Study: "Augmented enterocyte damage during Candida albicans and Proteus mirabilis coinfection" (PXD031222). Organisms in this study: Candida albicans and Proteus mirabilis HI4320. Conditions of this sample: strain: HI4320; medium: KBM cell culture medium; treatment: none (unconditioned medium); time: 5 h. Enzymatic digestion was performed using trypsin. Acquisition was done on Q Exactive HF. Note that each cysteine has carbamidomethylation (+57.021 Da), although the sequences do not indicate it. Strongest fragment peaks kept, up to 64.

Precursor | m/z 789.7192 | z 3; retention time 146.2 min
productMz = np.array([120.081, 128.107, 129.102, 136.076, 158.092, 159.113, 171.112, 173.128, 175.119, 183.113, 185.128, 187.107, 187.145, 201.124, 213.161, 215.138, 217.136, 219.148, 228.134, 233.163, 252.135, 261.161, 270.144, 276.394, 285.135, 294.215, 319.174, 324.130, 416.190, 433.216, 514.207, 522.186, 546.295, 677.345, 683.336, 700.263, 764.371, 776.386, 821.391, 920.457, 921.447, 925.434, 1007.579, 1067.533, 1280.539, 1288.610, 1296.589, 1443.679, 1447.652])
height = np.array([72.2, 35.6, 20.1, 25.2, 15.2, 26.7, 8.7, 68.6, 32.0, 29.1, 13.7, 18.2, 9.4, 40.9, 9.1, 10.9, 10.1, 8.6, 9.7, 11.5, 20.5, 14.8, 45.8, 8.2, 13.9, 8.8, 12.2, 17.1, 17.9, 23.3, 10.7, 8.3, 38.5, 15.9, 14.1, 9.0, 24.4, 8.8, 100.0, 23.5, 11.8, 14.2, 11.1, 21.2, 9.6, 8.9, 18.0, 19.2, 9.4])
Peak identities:
y1+ +R 175.12
y3+ +SG 319.17
y4+ +N 433.22
y5+ +I 546.30
y6+ +M 677.35
y7+ +S 764.37
y8+ +G 821.39
y9+ +V 920.46
y10+ +F 1067.53
y12+ +ND 1296.59
y13+ +F 1443.68
b2+ +VT 201.12
y1-NH3+ 158.09
y4-NH3+ 416.19
b2-H2O+ 183.11
b3-H2O+ 270.14
a2+ 173.13
int SV-CO 159.11
int LG 171.11
int SV 187.11
int TL-CO 187.15
int TL 215.14
int IN 228.13
int HF 285.14
int GEH 324.13
int HFND 514.21
Imm-F 120.08
Assignment: VTSVTLGEHFNDFVGSMINSGR (confidence 99%)
Mods: none | Formula: C102H159N29O34S | Calculated mass: 2366.1325 Da | Precursor error: +1.4 ppm | Share of listed intensity explained: 72% | Bond coverage: 12 of 21 | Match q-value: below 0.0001 | Protein: Antitoxin ParD (PMI0550, B4ESP0) | Protein positions: 4-25 | Organism: Proteus mirabilis | Precursor neutral mass: 2366.136 Da | Order not shown by the fragments: V1-T2, S3-H9, N11-D12, S20-G21